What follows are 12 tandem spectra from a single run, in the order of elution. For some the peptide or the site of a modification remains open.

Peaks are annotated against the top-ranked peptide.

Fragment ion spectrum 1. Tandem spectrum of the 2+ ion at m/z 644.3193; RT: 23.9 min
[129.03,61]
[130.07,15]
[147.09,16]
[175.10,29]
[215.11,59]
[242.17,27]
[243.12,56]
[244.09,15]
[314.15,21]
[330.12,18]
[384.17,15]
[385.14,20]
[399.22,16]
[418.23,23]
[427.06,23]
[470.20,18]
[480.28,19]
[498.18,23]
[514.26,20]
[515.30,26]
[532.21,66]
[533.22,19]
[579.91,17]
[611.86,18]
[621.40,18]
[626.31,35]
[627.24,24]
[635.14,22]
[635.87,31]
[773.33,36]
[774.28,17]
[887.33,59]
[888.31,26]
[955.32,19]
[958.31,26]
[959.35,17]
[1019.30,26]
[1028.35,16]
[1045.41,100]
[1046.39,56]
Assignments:
175.10: y1 +R
418.23: y3 +NE
532.21: y4 +N
773.33: y6 +QI
887.33: y7 +N
958.31: y8 +A
1045.41: y9 +S
243.12: b2 +LE
330.12: b3 +S
515.30: b5 +AN
1028.35: y9-NH3
498.18: b5-NH3
626.31: b6-NH3
215.11: a2
514.26: y4-H2O or y9-H2O++
635.14: precursor-H2O++
533.22: y4 isotope
774.28: y6 isotope
888.31: y7 isotope
959.35: y8 isotope
1046.39: y9 isotope
Best candidate: LESANQINNER
Match probability: 0.99
Molecular formula: C51H86N18O21
Explained intensity: 64%
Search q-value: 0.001

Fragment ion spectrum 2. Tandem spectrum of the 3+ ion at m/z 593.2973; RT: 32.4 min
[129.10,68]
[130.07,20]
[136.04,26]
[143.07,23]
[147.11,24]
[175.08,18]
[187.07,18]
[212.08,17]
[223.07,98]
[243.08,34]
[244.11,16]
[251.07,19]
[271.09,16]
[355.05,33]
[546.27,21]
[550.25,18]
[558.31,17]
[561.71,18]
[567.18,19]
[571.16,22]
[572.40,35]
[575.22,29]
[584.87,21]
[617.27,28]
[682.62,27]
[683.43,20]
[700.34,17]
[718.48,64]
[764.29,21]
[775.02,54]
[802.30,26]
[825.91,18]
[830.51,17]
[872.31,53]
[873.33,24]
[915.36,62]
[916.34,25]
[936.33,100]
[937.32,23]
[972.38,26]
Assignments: no ion series assigned
Best candidate: none found

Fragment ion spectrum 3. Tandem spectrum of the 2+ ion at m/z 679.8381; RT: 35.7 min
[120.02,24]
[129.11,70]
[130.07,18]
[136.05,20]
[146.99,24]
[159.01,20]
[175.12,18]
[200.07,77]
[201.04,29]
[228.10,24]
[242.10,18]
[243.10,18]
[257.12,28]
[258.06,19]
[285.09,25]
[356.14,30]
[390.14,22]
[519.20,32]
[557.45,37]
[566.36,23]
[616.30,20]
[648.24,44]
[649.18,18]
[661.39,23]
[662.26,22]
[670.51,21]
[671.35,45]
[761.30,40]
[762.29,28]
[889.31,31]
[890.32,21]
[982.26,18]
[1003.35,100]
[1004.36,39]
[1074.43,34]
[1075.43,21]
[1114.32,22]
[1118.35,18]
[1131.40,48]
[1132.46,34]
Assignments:
175.12: y1 +R
390.14: y3 +SQ
519.20: y4 +E
648.24: y5 +E
761.30: y6 +L
889.31: y7 +Q
1003.35: y8 +N
1131.40: y9 +Q
566.36: y9++
228.10: b2 +NL
356.14: b3 +Q
285.09: y2-H2O
200.07: a2
649.18: y5 isotope
890.32: y7 isotope
1004.36: y8 isotope
1132.46: y9 isotope
Best candidate: NLQNQLEESQR
Match probability: 0.99
Molecular formula: C54H91N19O22
Explained intensity: 51%
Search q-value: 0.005

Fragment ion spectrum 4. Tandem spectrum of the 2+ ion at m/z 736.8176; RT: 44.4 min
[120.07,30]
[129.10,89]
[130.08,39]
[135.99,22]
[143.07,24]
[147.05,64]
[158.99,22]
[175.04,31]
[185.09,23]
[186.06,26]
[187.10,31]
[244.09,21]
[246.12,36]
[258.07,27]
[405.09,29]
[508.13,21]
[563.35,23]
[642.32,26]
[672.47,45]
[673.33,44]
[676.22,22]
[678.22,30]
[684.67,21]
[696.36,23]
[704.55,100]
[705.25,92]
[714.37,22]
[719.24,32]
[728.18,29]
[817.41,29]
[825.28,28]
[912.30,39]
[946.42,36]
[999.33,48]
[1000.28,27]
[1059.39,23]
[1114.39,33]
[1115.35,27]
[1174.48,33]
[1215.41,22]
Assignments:
175.04: y1 +R
405.09: y3 +TE
678.22: y5 +C(cam)I
825.28: y6 +F
912.30: y7 +S
999.33: y8 +S
1114.39: y9 +D
1215.41: y10 +T
129.10: b2 +AG
258.07: b3 +E
120.07: imm(F)
1000.28: y8 isotope
1115.35: y9 isotope
Best candidate: AGETDSSFC(cam)ITER
Match probability: 0.90
Molecular formula: C59H93N17O25S
Explained intensity: 33%
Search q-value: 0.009

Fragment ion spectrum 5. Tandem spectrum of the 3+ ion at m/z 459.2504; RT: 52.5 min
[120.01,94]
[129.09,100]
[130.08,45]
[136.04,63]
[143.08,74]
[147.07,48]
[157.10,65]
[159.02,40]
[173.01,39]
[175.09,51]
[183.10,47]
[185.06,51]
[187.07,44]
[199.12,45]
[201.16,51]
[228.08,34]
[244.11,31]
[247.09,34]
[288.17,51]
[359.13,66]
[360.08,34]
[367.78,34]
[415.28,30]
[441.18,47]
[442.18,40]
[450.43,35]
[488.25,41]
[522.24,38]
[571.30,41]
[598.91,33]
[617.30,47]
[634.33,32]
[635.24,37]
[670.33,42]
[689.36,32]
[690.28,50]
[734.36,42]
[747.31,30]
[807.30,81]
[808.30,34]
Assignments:
175.09: y1 +R
288.17: y2 +I
522.24: y4 +YA
807.30: y8
173.01: b2 +AT
157.10: y1-H2O
244.11: a3
359.13: b4 or y3
136.04: imm(Y)
808.30: y8 isotope
Best candidate: ATVSPLGGGNYAIR
Match probability: 0.90
Molecular formula: C60H98N18O19
Explained intensity: 28%
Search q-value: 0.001

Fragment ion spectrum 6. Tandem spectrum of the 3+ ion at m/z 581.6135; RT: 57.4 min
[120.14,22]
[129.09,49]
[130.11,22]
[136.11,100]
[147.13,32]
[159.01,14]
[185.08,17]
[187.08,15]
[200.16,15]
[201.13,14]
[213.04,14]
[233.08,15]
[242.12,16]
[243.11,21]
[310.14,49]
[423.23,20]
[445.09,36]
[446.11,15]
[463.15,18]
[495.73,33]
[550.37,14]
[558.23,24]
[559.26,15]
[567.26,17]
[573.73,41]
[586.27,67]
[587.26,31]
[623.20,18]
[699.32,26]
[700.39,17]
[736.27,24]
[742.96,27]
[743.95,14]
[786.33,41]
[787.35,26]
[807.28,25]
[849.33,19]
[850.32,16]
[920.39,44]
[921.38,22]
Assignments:
147.13: y1 +K
159.01: y3++ +GL
567.26: y5 +LH
495.73: y13+++
807.28: y14++ +E
129.09: y1-H2O
243.11: y2-NH3
550.37: y5-NH3
136.11: imm(Y)
Best candidate: EEPGDNEYEILHGLK
Match probability: 0.70

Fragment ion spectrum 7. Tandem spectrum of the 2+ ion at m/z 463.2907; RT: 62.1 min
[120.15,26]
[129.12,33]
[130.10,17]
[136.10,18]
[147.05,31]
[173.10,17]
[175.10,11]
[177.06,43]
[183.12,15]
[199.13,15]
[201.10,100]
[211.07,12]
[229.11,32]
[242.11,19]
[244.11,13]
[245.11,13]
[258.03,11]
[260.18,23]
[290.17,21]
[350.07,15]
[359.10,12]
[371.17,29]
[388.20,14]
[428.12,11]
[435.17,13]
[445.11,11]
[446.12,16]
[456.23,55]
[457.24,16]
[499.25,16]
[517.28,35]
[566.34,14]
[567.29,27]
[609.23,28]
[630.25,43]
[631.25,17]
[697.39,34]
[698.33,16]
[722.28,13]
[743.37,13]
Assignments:
147.05: y1 +K
359.10: y3 +LV
456.23: y4 +P
697.39: y6 +LQ
229.11: b2 +DL
567.29: b5 +LQP
129.12: y1-H2O
211.07: b2-H2O
201.10: a2
457.24: y4 isotope
698.33: y6 isotope
Best candidate: DLLQPLVK
Match probability: 0.65

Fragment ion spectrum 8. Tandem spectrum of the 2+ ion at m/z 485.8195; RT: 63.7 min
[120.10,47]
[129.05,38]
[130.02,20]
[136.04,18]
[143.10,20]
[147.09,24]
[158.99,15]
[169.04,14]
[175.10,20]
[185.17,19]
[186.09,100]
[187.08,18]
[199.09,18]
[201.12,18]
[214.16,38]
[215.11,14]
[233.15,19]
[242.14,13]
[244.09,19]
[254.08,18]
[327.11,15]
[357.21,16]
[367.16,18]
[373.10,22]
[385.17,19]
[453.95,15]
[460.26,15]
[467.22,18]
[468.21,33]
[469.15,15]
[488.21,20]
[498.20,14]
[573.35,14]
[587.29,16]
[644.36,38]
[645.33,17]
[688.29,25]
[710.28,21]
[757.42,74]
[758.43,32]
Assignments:
147.09: y1 +K
373.10: y3 +LI
460.26: y4 +S
573.35: y5 +I
644.36: y6 +A
757.42: y7 +I
214.16: b2 +NV
327.11: b3 +I
129.05: y1-H2O
242.14: y2-H2O
186.09: a2
645.33: y6 isotope
758.43: y7 isotope
Best candidate: NVIAISLIK
Match probability: 0.98
Molecular formula: C45H83N11O12
Explained intensity: 45%
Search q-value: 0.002

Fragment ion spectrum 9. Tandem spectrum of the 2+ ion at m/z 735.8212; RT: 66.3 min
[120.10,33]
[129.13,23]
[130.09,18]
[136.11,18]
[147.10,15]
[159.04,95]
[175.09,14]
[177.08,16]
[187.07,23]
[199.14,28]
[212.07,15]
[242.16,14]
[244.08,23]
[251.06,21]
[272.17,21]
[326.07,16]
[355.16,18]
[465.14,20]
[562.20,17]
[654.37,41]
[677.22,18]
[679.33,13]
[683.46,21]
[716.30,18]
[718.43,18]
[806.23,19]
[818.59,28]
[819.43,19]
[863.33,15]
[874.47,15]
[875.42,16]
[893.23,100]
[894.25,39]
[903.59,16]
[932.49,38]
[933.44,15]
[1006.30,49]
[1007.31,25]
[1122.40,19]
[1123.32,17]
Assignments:
175.09: y1 +R
677.22: y5
806.23: y6 +E
893.23: y7 +S
1006.30: y8 +L
465.14: b3 +DYW
251.06: a2
136.11: imm(Y)
159.04: imm(W)
894.25: y7 isotope
1007.31: y8 isotope
Best candidate: DYWLSEC(cam)DNLR
Match probability: 0.90
Molecular formula: C63H91N17O22S
Explained intensity: 41%
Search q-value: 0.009

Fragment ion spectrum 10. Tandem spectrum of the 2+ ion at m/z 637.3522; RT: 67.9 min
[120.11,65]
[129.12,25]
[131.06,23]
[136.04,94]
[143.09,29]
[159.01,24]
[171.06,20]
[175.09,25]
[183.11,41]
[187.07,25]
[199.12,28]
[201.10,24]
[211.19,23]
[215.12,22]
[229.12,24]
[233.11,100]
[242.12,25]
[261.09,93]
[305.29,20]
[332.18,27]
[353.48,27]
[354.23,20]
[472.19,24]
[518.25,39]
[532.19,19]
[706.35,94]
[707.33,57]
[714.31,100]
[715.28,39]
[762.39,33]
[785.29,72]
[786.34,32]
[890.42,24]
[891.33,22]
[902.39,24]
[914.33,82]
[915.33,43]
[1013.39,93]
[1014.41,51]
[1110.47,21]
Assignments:
518.25: y5
714.31: y7 +PV
785.29: y8 +A
914.33: y9 +E
1013.39: y10 +V
261.09: b2 +LF
129.12: y1-H2O
201.10: y2-NH3
233.11: a2
532.19: a5
332.18: y4 or a3
120.11: imm(F)
159.01: imm(W)
715.28: y7 isotope
786.34: y8 isotope
915.33: y9 isotope
1014.41: y10 isotope
Best candidate: LFVEAPVWGGAK
Match probability: 0.99
Molecular formula: C62H92N14O15
Explained intensity: 56%
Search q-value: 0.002

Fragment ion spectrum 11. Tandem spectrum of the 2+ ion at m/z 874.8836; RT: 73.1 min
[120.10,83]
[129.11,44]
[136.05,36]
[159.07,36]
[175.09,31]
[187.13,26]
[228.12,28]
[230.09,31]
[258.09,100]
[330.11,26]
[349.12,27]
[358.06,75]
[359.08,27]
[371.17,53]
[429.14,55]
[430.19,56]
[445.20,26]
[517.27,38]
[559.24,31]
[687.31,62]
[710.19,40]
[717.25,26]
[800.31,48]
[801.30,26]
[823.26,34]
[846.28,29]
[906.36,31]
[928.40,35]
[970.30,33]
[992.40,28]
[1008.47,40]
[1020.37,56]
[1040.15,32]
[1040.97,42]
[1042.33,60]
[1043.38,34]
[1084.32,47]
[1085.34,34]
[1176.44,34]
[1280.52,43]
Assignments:
175.09: y1 +R
710.19: y5
823.26: y6 +I
970.30: y7 +F
1084.32: y8 +N
349.12: b3 +NSF
120.10: imm(F)
1085.34: y8 isotope
Best candidate: NSFC(cam)GVNFIDIM(ox)C(cam)R
Match probability: 0.90
Molecular formula: C73H113N21O23S3
Explained intensity: 20%
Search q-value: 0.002

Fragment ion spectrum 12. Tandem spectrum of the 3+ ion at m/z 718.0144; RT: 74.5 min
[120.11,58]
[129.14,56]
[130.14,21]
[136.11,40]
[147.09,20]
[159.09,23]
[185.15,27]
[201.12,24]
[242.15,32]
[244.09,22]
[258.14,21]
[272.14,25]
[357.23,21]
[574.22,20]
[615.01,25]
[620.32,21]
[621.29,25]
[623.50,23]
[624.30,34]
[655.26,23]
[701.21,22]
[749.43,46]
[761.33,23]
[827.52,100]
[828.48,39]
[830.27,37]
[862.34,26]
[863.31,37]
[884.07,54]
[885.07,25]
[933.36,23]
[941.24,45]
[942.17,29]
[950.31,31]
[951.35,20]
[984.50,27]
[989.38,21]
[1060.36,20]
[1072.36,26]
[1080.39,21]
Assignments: no ion series assigned
Best candidate: not identified

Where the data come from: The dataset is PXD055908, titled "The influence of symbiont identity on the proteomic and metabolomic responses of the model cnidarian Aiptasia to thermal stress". The analysed material came from Exaiptasia diaphana. Sample conditions: material: host tissue fraction (symbionts removed). The digest was prepared with trypsin. The instrument in this experiment was Orbitrap Fusion Lumos; ions were fragmented by HCD. Fragment masses are of low resolution, good to about 0.5 m/z.